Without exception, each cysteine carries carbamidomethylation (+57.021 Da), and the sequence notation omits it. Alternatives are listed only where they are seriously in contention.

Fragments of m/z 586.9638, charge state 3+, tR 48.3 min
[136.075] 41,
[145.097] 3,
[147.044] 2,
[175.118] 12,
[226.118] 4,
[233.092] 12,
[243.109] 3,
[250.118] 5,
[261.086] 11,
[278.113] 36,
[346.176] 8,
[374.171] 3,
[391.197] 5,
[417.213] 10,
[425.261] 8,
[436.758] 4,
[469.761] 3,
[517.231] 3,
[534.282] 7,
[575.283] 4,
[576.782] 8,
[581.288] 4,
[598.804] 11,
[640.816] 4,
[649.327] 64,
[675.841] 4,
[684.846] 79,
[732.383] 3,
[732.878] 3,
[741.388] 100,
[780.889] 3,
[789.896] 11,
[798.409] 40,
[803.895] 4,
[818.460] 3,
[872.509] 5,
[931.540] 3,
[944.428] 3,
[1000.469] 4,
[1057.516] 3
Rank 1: YNLATEEIERDLHR (prob. 0.99)
Mods: none | Elemental formula: C75H119N23O26 | Calculated monoisotopic mass: 1757.8697 Da | Precursor error: -0.1 ppm | Backbone bonds with an ion: 9 of 13 | Protein: TBC1 domain family member 9 (TBC1D9, Q6ZT07) | Position in protein: 553-566 | Taxon: Homo sapiens | Order not shown by the fragments: I8-D11, L12-H13
Marked peaks:
imm. Y: 136.075
y1: 175.118
a2: 250.118
b2-NH3: 261.086
b2: 278.113
b3-NH3: 374.171
b3: 391.197
y3: 425.261
y7++: 469.761
y8++: 534.282
parent-NH3+++: 581.288
y9++: 598.804
y10-NH3++: 640.816
y10++: 649.327
y11-H2O++: 675.841
y11++: 684.846
y12-H2O++: 732.383
y12-NH3++: 732.878
y12++: 741.388
y13-NH3++: 789.896
y13++: 798.409

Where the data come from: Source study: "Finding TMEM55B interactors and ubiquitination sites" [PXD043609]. The material is from Homo sapiens. The sample: strain: U2OS; material: cells; genotype: overexpression of TMEM55B-GFP; extract: GFP immunoprecipitation, gel bands. Digestion: trypsin. Which instrument and fragmentation? Orbitrap Fusion Lumos and HCD.